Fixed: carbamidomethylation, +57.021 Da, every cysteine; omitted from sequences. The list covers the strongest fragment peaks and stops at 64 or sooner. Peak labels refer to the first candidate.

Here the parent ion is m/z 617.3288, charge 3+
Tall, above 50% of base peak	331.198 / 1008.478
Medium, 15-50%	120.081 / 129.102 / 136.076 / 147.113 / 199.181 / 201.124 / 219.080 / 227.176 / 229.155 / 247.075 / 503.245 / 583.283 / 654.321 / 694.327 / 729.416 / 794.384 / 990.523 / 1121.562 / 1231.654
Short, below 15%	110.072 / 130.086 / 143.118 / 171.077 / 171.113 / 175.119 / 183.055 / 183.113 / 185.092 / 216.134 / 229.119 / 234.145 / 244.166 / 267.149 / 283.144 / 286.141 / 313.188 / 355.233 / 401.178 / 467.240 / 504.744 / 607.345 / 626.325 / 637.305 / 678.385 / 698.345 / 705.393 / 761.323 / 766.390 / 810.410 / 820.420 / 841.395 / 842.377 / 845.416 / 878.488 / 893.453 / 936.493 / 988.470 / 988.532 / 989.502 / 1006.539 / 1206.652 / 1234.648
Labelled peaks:
147.113,y1
234.145,y2
331.198,y3
503.245,y5
729.416,y7
467.240,b3
794.384,b6
893.453,b7
1008.478,b8
504.744,b8++
1121.562,b9
1234.648,b10
129.102,y1-H2O
130.086,y1-NH3
216.134,y2-H2O
313.188,y3-H2O
283.144,a2
766.390,a6
1206.652,a10
143.118,internal LG-CO
171.113,internal LG
185.092,internal PS
199.181,internal LL-CO
201.124,internal EV-CO
227.176,internal LL
229.119,internal EV
286.141,internal LGD
120.081,immonium F
136.076,immonium Y
Best hit: YFRPTEVDLLLGDPSK
Match confidence: confident, 99%
Modified residues: none
Calculated monoisotopic mass: 1848.9622 Da
Explained intensity: 62%
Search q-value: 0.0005

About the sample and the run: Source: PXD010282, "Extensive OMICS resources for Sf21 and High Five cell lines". The study covers Spodoptera frugiperda and Trichoplusia ni. Sample details: strain: Sf21; material: cells; extract: tryptic peptides, high pH reversed-phase prefractionated; method: MaxQuant Andromeda peak list, HCD FTMS. Cleavage enzyme: trypsin. Charge deconvolution was applied to those fragments whose charge was readable.